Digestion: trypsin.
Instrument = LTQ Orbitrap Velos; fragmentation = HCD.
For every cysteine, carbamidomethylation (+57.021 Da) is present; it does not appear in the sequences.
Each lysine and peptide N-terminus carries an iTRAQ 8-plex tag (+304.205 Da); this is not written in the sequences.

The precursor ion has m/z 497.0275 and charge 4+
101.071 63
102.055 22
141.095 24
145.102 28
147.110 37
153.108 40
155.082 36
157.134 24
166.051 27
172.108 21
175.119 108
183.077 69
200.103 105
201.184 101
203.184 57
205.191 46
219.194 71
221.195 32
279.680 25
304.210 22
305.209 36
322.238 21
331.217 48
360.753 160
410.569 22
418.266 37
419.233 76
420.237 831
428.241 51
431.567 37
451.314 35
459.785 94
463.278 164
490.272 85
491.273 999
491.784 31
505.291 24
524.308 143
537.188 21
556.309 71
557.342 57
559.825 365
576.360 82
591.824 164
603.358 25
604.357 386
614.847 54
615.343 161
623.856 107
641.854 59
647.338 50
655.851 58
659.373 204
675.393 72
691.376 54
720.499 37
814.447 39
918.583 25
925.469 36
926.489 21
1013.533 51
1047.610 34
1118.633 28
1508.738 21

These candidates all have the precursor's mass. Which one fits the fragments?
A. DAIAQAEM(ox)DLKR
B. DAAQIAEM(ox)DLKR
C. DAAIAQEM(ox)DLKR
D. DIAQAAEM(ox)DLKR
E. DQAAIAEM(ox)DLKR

Answer: A

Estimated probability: 0.99
Peaks accounted for:
175.119 y1 +R
304.210 y2++ +K
720.499 y3 +L
360.753 y3++
418.266 y4++ +D
491.784 y5++ +M(ox)
556.309 y6++ +E
591.824 y7++ +A
655.851 y8++ +Q
691.376 y9++ +A
420.237 b1 +D
491.273 b2 +A
604.357 b3 +I
675.393 b4 +A
459.785 y5-CH4SO++
1047.610 y6-CH4SO
524.308 y6-CH4SO++
1118.633 y7-CH4SO
559.825 y7-CH4SO++
623.856 y8-CH4SO++
647.338 y8-NH3++
659.373 y9-CH4SO++
463.278 a2
576.360 a3
172.108 internal AQ-CO
200.103 internal AQ
101.071 imm Q
102.055 imm E
305.209 intact tag